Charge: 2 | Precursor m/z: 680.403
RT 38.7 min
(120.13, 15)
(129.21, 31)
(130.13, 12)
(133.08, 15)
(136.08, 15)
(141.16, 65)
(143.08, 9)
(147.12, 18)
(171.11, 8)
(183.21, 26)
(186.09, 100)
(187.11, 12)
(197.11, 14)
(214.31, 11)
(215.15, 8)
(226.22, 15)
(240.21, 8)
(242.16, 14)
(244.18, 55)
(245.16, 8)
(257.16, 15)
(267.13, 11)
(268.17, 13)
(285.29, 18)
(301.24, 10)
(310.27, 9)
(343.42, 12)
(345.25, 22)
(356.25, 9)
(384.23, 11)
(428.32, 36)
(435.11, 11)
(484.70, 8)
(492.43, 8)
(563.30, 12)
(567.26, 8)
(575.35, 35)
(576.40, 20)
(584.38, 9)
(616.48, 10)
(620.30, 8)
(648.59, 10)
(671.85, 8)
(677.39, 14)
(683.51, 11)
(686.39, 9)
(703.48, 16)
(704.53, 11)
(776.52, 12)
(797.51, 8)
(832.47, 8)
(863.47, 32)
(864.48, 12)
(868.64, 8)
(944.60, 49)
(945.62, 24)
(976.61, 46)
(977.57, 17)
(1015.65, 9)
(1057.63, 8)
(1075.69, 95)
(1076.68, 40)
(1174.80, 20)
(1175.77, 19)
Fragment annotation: 120.13 [imm(F)]; 129.21 [y1-H2O]; 147.12 [y1]; 186.09 [b1]; 226.22 [y2-H2O]; 244.18 [y2]; 257.16 [a2]; 267.13 [b2-H2O]; 268.17 [b2-NH3]; 285.29 [b2]; 345.25 [y3]; 356.25 [a3]; 384.23 [b3]; 492.43 [y4]; 563.30 [y5]; 567.26 [b5-NH3]; 584.38 [b5]; 677.39 [y6]; 683.51 [b6]; 776.52 [y7]; 797.51 [b7]; 863.47 [y8]; 864.48 [y8 iso1]; 868.64 [b8]; 976.61 [y9]; 977.57 [y9 iso1]; 1015.65 [b9]; 1057.63 [y10-H2O]; 1075.69 [y10]; 1076.68 [y10 iso1]; 1174.80 [y11]
Proposed sequence: [Carbamidomethyl]-KVVLSVNAFTPK (probable)
Molecular formula: C63H106N16O17; Protein: ZP domain-containing protein (A0A913XQT1); Location: 123-134; Protein's organism: Exaiptasia diaphana; Precursor neutral mass: 1358.791 Da; Residues whose order the peaks leave open: none

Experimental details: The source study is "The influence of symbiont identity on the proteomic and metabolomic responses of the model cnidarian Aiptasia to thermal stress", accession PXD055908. The sample comes from Exaiptasia diaphana. Recorded for this sample: material: host tissue fraction (symbionts removed). Cleavage enzyme: trypsin. Which instrument and fragmentation? Orbitrap Fusion Lumos and HCD. Fragments were measured at unit resolution, so match them within 0.5 m/z.